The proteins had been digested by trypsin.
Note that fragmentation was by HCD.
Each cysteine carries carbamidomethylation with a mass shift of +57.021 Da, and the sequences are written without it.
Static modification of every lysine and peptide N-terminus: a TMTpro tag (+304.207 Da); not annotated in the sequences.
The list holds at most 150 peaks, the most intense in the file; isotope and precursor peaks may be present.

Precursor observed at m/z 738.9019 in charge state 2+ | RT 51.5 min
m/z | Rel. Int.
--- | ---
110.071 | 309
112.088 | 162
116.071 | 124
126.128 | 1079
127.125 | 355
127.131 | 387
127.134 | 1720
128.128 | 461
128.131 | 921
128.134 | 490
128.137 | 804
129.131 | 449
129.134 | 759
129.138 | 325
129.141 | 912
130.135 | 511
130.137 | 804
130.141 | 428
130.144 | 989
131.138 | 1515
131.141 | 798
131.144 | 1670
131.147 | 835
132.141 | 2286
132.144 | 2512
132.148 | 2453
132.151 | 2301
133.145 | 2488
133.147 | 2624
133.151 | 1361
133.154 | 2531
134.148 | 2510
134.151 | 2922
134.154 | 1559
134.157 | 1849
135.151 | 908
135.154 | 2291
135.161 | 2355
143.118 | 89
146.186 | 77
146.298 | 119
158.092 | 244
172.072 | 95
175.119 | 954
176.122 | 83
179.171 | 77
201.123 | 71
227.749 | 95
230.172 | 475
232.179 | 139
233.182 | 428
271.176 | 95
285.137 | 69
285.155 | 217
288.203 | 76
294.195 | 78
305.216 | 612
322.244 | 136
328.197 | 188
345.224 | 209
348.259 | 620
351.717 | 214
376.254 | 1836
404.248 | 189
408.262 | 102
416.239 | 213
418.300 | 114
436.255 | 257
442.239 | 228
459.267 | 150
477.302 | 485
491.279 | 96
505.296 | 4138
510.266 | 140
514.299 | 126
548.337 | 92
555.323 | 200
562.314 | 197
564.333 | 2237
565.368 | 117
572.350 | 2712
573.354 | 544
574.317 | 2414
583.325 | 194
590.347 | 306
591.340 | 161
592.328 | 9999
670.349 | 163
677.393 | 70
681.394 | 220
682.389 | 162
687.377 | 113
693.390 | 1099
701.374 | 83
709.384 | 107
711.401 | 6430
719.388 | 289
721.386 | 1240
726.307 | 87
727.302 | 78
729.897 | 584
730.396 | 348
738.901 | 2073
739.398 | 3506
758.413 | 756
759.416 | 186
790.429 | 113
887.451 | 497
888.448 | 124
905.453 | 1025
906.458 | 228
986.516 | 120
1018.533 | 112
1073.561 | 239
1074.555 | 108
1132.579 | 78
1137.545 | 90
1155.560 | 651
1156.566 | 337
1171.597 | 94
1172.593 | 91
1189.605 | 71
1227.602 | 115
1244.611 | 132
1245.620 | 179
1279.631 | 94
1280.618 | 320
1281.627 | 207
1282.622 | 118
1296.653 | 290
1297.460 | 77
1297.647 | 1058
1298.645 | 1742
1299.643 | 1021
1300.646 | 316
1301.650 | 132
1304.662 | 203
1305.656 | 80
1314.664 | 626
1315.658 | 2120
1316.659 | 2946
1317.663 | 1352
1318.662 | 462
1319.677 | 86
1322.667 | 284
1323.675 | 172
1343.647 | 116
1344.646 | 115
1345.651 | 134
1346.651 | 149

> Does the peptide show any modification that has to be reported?
Yes, record deamidation on Q1.

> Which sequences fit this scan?
  Q[Deamidated]GVEADINGLR [high]

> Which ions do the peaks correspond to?
| m/z | ion |
|---|---|
| 175.119 | y1+ |
| 288.203 | y2+ |
| 345.224 | y3+ |
| 459.267 | y4+ |
| 572.350 | y5+ |
| 687.377 | y6+ |
| 758.413 | y7+ |
| 887.451 | y8+ |
| 986.516 | y9+ |
| 491.279 | b2+ |
| 590.347 | b3+ |
| 719.388 | b4+ |
| 790.429 | b5+ |
| 905.453 | b6+ |
| 1018.533 | b7+ |
| 1132.579 | b8+ |
| 1189.605 | b9+ |
| 158.092 | y1-NH3+ |
| 271.176 | y2-NH3+ |
| 328.197 | y3-NH3+ |
| 442.239 | y4-NH3+ |
| 555.323 | y5-NH3+ |
| 670.349 | y6-NH3+ |
| 701.374 | b4-H2O+ |
| 1171.597 | b9-H2O+ |
| 729.897 | precursor-H2O++ |
| 738.901 | precursor++ |
| 112.088 | Imm-R-NH3 |
| 305.216 | tag ion |
| 126.128 | reporter |
| 127.125 | reporter |
| 127.131 | reporter |
| 127.134 | reporter |
| 128.128 | reporter |
| 128.131 | reporter |
| 128.134 | reporter |
| 128.137 | reporter |
| 129.131 | reporter |
| 129.134 | reporter |
| 129.138 | reporter |
| 129.141 | reporter |
| 130.135 | reporter |
| 130.137 | reporter |
| 130.141 | reporter |
| 130.144 | reporter |
| 131.138 | reporter |
| 131.141 | reporter |
| 131.144 | reporter |
| 131.147 | reporter |
| 132.141 | reporter |
| 132.144 | reporter |
| 132.148 | reporter |
| 132.151 | reporter |
| 133.145 | reporter |
| 133.147 | reporter |
| 133.151 | reporter |
| 133.154 | reporter |
| 134.148 | reporter |
| 134.151 | reporter |
| 134.154 | reporter |
| 134.157 | reporter |
| 135.151 | reporter |
| 135.154 | reporter |
| 135.161 | reporter |
| 176.122 | y1+ isotope |
| 573.354 | y5+ isotope |
| 730.396 | precursor-H2O++ isotope |
| 739.398 | precursor++ isotope |
| 759.416 | y7+ isotope |
| 888.448 | y8+ isotope |
| 906.458 | b6+ isotope |
| 1172.593 | b9-H2O+ isotope |

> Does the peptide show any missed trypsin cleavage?
No missed cleavages.

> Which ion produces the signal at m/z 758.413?
The ion observed at m/z 758.413 is y7+. It represents the last 7 residues (ADINGLR), charge 1+.

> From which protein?
Keratin, type I cytoskeletal 15 (KRT15, P19012), residues 203 to 213 (other genes whose proteins hold it: 1).